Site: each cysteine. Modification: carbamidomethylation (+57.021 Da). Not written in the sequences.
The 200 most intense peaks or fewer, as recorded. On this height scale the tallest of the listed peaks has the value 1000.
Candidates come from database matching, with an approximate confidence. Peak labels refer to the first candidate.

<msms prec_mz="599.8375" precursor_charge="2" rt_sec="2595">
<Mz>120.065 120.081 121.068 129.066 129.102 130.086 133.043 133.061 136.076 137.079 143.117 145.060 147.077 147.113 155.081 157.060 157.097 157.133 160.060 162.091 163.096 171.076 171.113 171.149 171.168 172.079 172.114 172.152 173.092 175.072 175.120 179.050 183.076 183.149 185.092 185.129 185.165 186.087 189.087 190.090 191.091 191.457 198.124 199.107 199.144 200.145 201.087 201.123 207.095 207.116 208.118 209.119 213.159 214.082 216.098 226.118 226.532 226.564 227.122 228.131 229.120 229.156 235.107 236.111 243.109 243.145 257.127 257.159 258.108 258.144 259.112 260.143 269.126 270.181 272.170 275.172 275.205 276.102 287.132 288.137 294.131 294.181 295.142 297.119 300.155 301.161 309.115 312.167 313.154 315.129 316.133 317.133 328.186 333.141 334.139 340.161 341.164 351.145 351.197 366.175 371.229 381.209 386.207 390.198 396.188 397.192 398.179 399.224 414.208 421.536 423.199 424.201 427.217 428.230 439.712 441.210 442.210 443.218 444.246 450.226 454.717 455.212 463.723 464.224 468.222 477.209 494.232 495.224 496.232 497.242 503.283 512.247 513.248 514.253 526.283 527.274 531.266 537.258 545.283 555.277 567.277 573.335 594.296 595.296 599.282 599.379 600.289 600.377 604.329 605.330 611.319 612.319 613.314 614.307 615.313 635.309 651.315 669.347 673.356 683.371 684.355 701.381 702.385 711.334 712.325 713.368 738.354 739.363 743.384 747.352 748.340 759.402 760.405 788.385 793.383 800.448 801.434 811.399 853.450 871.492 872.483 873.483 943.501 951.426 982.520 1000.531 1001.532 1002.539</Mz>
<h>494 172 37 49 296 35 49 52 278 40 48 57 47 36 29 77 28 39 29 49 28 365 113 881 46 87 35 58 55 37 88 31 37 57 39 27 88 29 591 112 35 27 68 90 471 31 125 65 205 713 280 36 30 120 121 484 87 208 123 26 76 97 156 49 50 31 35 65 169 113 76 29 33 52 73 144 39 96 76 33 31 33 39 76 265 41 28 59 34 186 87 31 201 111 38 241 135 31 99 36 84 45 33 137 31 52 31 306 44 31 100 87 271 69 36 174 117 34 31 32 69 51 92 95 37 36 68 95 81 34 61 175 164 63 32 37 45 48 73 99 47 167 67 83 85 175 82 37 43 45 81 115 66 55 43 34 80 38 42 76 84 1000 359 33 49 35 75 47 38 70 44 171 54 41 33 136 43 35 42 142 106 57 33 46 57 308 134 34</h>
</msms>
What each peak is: 147.113 y1 | 275.172 y2 | 390.198 y3 | 503.283 y4 | 604.329 y5 | 701.381 y6 | 351.197 y6(2+) | 800.448 y7 | 871.492 y8 | 1000.531 y9 | 199.144 b2 | 328.186 b3 | 399.224 b4 | 129.102 y1-18 | 130.086 y1-17 | 257.159 y2-18 | 258.144 y2-17 | 683.371 y6-18 | 684.355 y6-17 | 982.520 y9-18 | 381.209 b4-18 | 171.149 a2 | 371.229 a4 | 300.155 internal VEA | 427.217 internal PTID | 555.277 internal PTIDQ | 200.145 b2 13C | 301.161 internal VEA 13C | 702.385 y6 13C | 1001.532 y9 13C | 1002.539 y9 13C2
Candidate peptides: {"VVEAVPTIDQK": 0.99}
Mods: none; Precursor error: -0.0 ppm; Observed mass: 1197.660 Da; Order taken from the database: none

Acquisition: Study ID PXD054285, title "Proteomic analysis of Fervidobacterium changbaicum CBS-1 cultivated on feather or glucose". Species of origin: Fervidobacterium changbaicum. Sample conditions: strain: CBS-1; genome: CP026721. Proteins were proteolysed with trypsin. Recorded on Orbitrap Exploris 480.